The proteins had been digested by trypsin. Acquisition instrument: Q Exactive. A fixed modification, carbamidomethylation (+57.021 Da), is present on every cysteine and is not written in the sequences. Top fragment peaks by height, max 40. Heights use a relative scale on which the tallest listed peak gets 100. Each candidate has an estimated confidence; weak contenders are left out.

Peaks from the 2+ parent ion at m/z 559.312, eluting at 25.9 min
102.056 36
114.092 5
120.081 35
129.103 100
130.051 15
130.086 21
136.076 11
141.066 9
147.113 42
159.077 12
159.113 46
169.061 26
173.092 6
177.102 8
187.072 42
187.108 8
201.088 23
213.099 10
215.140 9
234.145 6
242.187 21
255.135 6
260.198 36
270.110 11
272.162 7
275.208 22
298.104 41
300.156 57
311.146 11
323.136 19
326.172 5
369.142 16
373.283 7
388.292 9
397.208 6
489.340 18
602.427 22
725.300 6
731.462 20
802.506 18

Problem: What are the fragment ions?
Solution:
147.113  y1
275.208  y2
388.292  y3
489.340  y4
602.427  y5
731.462  y6
802.506  y7
187.072  b2
129.103  y1-18
130.086  y1-17
169.061  b2-18
298.104  b3-18
369.142  b4-18
102.056  a1
159.077  a2
173.092  int EA-28
201.088  int EA
215.140  int LT
242.187  int LK

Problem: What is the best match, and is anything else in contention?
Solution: EGEAELTLKK (prob. 0.99)

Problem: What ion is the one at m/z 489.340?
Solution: m/z 489.340 corresponds to y4, i.e. the last 4 residues (TLKK), charge 1+.

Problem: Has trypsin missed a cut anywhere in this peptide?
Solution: Missed cleavages: 1; C-terminal to K9.

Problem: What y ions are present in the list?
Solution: y1, y2, y3, y4, y5, y6 and y7.